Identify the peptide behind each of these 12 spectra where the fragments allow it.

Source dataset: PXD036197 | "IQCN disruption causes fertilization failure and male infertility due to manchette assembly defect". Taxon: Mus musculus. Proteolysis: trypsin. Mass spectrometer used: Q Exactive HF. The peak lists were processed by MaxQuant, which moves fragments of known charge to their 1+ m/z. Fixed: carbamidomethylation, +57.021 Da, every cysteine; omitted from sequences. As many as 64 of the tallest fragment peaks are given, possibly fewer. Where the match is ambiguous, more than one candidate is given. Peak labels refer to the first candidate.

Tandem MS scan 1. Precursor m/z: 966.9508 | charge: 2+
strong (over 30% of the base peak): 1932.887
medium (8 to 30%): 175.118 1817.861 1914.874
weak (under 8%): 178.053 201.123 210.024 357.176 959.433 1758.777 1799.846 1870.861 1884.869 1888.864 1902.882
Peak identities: nothing assigned
Putative peptide: unassigned

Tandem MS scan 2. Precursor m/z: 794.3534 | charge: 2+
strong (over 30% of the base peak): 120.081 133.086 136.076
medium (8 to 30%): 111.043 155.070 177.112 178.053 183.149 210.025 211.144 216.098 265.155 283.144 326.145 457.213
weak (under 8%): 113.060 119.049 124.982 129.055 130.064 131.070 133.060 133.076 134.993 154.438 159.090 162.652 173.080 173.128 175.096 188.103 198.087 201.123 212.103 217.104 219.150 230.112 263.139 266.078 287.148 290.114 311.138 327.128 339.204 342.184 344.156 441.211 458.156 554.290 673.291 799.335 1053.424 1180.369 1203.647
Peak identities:
120.081  imm F
136.076  imm Y
265.155  y_2
283.144  internal YF-CO
457.213  internal PIMD
211.144  internal PI
183.149  internal PI-CO
216.098  b_2
326.145  b_3-H2O
344.156  b_3
198.087  b_2-H2O
554.290  b_5
327.128  b_3-NH3
342.184  internal PIM
311.138  internal YF
188.103  a_2
339.204  internal QPI
441.211  b_4
230.112  internal TQ
212.103  internal TQ-H2O
Putative peptide: NTQPIMDTDGSYFV (80%)

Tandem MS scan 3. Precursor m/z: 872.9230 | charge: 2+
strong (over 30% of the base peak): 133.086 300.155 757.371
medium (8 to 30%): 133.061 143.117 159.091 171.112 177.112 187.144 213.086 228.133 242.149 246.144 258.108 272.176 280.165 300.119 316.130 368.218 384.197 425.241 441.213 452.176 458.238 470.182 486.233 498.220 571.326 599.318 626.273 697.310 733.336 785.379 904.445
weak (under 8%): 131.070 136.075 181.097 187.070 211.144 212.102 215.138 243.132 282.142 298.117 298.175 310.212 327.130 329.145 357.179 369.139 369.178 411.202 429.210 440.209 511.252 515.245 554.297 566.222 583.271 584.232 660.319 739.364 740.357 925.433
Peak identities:
300.155  b_3
171.112  b_2
486.233  b_4
159.091  imm W
143.117  a_2
300.119  internal PDS
133.061  y_1
733.336  y_7
599.318  b_5
246.144  y_2
785.379  b_7
458.238  a_4
571.326  a_5
228.133  y_2-H2O
282.142  b_3-H2O
357.179  internal EIN
327.130  internal NPD
429.210  internal LEW
411.202  internal LEW-H2O
Putative peptide: GLEWIGEINPDSSTIN (99%)
Calculated monoisotopic mass: 1743.8315 Da
Matched intensity: 35%

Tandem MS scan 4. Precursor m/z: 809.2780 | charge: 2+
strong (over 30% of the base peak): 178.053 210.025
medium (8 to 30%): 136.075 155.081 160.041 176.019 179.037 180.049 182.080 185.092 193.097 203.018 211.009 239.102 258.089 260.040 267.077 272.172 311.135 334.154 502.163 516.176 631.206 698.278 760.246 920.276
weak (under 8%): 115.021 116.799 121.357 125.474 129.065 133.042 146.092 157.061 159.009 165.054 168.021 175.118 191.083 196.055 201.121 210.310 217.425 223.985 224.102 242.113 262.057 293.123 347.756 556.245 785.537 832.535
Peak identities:
920.276  b_7
239.102  y_2
136.075  imm Y
182.080  y_1
698.278  y_7
760.246  b_6
631.206  b_5
502.163  b_4
516.176  internal PCEE
185.092  a_2
242.113  internal PGS
224.102  internal PGS-H2O
133.042  imm C(cam)
Putative peptide: DPCEEECPGSSMGY (90%)
Calculated monoisotopic mass: 1616.5429 Da
Matched intensity: 26%

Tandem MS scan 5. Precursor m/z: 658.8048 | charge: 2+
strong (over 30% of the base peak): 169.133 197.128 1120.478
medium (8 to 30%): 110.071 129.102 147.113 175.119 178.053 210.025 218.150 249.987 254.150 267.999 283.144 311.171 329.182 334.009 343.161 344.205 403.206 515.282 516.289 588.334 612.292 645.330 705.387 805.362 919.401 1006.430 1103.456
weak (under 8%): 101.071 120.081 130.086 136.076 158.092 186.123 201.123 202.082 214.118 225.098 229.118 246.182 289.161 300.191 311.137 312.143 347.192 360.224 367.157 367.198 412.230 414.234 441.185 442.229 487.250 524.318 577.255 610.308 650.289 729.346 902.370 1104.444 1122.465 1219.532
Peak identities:
169.133  a_2
1120.478  y_9
197.128  b_2
1006.430  y_8
805.362  y_6
516.289  y_4
403.206  y_3
311.171  b_3
919.401  y_7
175.119  y_1
645.330  y_5
1103.456  y_9-NH3
1219.532  y_10
186.123  internal VN-CO
289.161  y_2
202.082  internal NS
214.118  internal VN
650.289  precursor-NH3++
902.370  y_7-NH3
158.092  y_1-NH3
Putative peptide: PVNSNCEINNR (99%)
Calculated monoisotopic mass: 1315.5939 Da
Matched intensity: 49%
Taxon: Mus musculus

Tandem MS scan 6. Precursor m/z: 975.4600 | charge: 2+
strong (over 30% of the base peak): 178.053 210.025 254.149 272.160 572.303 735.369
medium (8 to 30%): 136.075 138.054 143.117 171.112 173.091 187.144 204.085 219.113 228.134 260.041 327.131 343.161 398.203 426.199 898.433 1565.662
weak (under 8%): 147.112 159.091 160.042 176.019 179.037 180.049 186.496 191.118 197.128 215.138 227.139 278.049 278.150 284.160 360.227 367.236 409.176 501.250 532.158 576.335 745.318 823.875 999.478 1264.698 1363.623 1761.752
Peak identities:
572.303  y_5
254.149  b_3-H2O
272.160  b_3
735.369  y_6
187.144  internal TI-CO
171.112  b_2
426.199  internal PDNV
327.131  internal YY
898.433  y_7
1565.662  y_14
143.117  a_2
136.075  imm Y
173.091  internal AT
360.227  y_3
999.478  y_8
1363.623  y_12
367.236  b_4-H2O
215.138  internal TI
197.128  internal TI-H2O
147.112  y_1
Putative peptide: VATISDGGSYTYYPDNVK (99%)
Calculated monoisotopic mass: 1948.9054 Da
Matched intensity: 57%

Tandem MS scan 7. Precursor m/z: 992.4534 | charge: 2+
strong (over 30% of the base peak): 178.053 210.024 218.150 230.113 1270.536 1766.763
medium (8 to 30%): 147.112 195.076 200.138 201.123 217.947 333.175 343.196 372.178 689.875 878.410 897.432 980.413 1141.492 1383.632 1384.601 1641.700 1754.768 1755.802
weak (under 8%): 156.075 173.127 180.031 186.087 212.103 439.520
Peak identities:
230.113  b_2
218.150  y_2
1766.763  b_15
1270.536  y_11
147.112  y_1
343.196  b_3
1641.700  y_14
333.175  y_3
1383.632  y_12
1754.768  y_15
897.432  y_8
372.178  internal LEE
1141.492  y_10
200.138  y_2-H2O
201.123  y_2-NH3
212.103  b_2-H2O
Putative peptide: TQLEELEDELQATEDAK + a sodium ion in place of a proton (+21.982 Da) (site open) (90%)

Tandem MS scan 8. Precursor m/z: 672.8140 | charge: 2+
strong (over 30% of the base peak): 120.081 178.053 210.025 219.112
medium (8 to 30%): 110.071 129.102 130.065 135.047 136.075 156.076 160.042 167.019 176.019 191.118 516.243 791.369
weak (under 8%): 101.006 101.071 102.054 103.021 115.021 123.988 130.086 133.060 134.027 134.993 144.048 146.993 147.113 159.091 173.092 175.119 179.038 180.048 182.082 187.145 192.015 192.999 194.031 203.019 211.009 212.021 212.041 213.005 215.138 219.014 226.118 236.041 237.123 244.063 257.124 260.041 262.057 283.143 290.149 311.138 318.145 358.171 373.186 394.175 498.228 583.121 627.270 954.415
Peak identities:
120.081  imm F
219.112  b_2
191.118  a_2
136.075  imm Y
156.076  y_1
791.369  y_7
110.071  imm H
516.243  y_5
257.124  y_2
290.149  b_3
358.171  y_3
101.071  imm Q
627.270  y_6-NH3
498.228  y_5-H2O
373.186  b_4-H2O
Putative peptide: FAATYFQGTTTH (99%)
Calculated monoisotopic mass: 1343.6146 Da
Matched intensity: 32%
Taxon: Mus musculus

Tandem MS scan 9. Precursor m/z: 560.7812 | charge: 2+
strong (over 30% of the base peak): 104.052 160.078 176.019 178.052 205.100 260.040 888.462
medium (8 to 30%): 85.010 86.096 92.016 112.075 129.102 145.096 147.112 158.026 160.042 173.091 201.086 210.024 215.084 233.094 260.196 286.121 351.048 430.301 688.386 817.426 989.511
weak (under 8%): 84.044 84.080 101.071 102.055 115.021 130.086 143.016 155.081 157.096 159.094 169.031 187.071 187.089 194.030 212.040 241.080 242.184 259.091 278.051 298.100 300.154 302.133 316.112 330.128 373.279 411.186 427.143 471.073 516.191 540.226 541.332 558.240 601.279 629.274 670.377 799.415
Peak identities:
104.052  imm M
205.100  a_2
888.462  y_8
215.084  b_2-H2O
233.094  b_2
817.426  y_7
688.386  y_6
430.301  y_4
173.091  internal TA
286.121  b_3-H2O
260.196  y_2
147.112  y_1
145.096  internal TA-CO
989.511  y_9
86.096  imm L/I
129.102  y_1-H2O
201.086  internal AE
130.086  y_1-NH3
84.080  imm K-NH3
316.112  internal EEG
241.080  internal EE-H2O
259.091  internal EE
102.055  imm E
799.415  y_7-H2O
300.154  internal EGL
84.044  imm E-H2O
670.377  y_6-H2O
155.081  internal TA-H2O
373.279  y_3
330.128  internal AEE
302.133  internal TAE
298.100  internal EEG-H2O
242.184  y_2-H2O
187.071  internal EG
541.332  y_5-H2O
Putative peptide: MTAEEEGLLK (99%)
Calculated monoisotopic mass: 1119.5482 Da
Matched intensity: 53%
Taxon: Mus musculus

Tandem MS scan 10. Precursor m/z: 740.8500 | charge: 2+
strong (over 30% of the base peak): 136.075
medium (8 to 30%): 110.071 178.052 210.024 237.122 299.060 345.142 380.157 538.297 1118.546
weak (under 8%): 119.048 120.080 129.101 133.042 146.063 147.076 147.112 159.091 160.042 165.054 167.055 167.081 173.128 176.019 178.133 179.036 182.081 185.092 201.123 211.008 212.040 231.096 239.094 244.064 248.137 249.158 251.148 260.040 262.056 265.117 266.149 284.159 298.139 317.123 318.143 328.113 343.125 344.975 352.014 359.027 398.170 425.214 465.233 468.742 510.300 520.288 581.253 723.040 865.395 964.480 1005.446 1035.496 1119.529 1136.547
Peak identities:
136.075  imm Y
237.122  internal TY-CO
538.297  b_5
345.142  y_2
110.071  imm H
1118.546  b_11-H2O
182.081  y_1
510.300  a_5
964.480  b_9
1035.496  b_10
865.395  b_8
328.113  internal PDD
265.117  internal TY
425.214  internal SSLH
251.148  internal LH
201.123  b_2
1136.547  b_11
520.288  b_5-H2O
173.128  a_2
Putative peptide: ISSLHPDDVATYY (98%)
Calculated monoisotopic mass: 1479.6882 Da
Matched intensity: 54%
Taxon: Mus musculus

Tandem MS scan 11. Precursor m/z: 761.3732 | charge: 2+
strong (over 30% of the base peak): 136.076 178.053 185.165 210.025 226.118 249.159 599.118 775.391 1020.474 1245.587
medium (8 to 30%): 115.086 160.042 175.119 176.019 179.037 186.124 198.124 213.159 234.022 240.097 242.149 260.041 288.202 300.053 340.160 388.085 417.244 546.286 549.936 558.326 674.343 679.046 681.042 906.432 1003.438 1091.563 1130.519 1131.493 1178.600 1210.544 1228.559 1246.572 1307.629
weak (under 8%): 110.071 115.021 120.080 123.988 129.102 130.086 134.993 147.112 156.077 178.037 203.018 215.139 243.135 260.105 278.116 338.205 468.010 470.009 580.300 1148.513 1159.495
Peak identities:
1020.474  y_8
1245.587  y_10
136.076  imm Y
775.391  y_6
249.159  a_2
288.202  y_2
906.432  y_7
340.160  internal PQN
1228.559  y_10-NH3
1130.519  y_9-H2O
674.343  y_5
175.119  y_1
417.244  y_3
546.286  y_4
Putative peptide: YLPQNMTQEELR (99%)
Calculated monoisotopic mass: 1520.7293 Da
Matched intensity: 32%
Taxon: Mus musculus

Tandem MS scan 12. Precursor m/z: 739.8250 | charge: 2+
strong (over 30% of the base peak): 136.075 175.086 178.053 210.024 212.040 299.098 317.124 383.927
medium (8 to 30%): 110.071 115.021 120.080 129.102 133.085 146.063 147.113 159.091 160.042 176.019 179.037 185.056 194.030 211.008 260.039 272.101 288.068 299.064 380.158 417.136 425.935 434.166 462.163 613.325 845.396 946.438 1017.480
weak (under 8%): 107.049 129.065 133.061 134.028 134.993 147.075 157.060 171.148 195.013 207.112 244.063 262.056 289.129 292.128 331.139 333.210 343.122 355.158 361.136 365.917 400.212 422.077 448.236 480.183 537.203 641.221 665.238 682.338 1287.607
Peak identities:
136.075  imm Y
299.098  b_3
185.056  b_2
462.163  b_4
946.438  y_8
129.102  y_1-H2O
147.113  y_1
845.396  y_7
1017.480  y_9
434.166  a_4
682.338  y_6
333.210  y_3
157.060  a_2
448.236  y_4
Putative peptide: SN[Ammonia-loss]NYATYYADSVK (60%) / SNN[Ammonia-loss]YATYYADSVK (15%)
The doubt is over which residue is modified.